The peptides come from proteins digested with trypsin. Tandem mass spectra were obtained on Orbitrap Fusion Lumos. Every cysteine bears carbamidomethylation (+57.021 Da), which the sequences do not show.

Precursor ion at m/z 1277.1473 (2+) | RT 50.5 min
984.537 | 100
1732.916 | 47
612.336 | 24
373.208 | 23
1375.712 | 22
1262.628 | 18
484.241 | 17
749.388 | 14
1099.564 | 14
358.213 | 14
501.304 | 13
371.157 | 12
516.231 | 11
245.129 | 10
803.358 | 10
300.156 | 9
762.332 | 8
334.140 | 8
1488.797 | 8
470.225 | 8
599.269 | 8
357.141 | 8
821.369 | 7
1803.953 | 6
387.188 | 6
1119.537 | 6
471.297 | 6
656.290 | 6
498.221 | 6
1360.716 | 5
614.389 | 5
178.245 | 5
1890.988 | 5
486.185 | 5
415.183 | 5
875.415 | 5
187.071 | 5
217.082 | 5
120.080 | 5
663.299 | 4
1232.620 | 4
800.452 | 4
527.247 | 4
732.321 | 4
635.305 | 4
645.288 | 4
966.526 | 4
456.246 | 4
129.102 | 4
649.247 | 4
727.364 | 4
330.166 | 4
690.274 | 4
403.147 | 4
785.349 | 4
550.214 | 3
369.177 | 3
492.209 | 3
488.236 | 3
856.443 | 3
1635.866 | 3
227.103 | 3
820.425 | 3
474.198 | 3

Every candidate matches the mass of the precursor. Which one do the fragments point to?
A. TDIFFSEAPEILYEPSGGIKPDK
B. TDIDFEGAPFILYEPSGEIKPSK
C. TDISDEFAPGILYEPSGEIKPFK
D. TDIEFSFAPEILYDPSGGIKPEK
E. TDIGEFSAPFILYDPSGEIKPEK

E; TDIGEFSAPFILYDPSGEIKPEK. The matched b and y ions number 2 for A, 2 for B, 2 for C, 5 for D and 19 for E.

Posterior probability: 99%
Interpreted peaks: 120.08 = imm. F, 129.10 = y1-18, 187.07 = int(GE), 217.08 = b2, 227.10 = int(PE), 245.13 = int(PF), 300.16 = int(IGE), 330.17 = b3, 334.14 = int(GEF), 357.14 = int(DPSG), 358.21 = int(PFI), 369.18 = b4-18, 371.16 = int(PSGE), 373.21 = y3, 387.19 = b4, 415.18 = int(DIGE), 471.30 = int(PFIL), 484.24 = int(PSGEI), 488.24 = a5, 498.22 = b5-18, 501.30 = y4, 516.23 = b5, 612.34 = int(PSGEIK), 614.39 = y5, 635.31 = a6, 645.29 = b6-18, 663.30 = b6, 732.32 = b7-18, 749.39 = int(PFILYD), 800.45 = y7, 803.36 = b8-18, 821.37 = b8, 966.53 = y9-18, 984.54 = y9, 1099.56 = y10, 1262.63 = y11, 1375.71 = y12, 1488.80 = y13, 1635.87 = y14, 1732.92 = y15, 1803.95 = y16, 1890.99 = y17